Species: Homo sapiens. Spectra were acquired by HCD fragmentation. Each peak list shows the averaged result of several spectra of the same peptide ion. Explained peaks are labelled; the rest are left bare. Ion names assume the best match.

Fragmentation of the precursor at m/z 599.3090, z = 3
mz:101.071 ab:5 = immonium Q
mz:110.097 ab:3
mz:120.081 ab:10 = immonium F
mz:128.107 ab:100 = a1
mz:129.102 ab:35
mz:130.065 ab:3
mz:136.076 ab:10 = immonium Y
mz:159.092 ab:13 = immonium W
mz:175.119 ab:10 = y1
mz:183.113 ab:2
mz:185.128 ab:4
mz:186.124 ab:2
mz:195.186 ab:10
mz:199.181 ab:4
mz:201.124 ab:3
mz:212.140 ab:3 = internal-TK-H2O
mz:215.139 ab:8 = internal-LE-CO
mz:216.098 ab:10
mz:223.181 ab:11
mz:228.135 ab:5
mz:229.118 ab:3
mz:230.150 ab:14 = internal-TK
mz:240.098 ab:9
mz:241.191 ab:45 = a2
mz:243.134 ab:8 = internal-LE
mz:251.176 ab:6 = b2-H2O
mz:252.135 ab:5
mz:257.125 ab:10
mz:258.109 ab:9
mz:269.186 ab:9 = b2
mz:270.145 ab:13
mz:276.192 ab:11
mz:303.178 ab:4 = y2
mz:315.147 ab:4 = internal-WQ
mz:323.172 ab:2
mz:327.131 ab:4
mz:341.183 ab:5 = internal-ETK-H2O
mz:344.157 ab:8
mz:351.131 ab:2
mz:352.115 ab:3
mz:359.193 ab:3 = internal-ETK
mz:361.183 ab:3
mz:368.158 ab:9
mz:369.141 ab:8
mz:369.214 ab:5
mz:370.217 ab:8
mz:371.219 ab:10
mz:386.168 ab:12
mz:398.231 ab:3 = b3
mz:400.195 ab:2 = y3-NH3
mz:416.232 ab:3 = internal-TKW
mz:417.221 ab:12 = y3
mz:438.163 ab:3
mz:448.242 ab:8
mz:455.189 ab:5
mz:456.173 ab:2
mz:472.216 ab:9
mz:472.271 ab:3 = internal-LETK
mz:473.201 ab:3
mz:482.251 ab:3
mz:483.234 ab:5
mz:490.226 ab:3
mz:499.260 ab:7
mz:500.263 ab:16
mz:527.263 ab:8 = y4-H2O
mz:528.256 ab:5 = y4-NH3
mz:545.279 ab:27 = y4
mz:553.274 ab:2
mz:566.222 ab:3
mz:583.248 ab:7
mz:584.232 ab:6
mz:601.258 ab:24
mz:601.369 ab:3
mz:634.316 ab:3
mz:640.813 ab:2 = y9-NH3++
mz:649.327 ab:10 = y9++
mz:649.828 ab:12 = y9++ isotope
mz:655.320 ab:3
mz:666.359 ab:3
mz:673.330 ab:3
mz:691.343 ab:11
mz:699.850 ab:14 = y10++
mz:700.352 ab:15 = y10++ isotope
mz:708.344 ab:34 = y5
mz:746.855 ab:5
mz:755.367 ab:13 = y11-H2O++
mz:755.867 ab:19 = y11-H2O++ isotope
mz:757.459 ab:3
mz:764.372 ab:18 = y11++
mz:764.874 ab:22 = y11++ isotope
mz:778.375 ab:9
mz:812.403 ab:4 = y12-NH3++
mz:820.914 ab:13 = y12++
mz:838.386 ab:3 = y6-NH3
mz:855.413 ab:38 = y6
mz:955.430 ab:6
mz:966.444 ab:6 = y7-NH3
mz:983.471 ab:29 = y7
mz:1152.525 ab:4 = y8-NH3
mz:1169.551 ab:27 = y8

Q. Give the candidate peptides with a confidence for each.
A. [Acetyl]-LLETKWQFYQNQR (very strong)

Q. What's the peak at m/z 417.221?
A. m/z 417.221 is assigned as y3, that is, the last 3 residues (NQR), charge 1+.

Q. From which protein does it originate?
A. Keratin, type II cuticular Hb5 (KRT85, P78386), residues 150 to 162.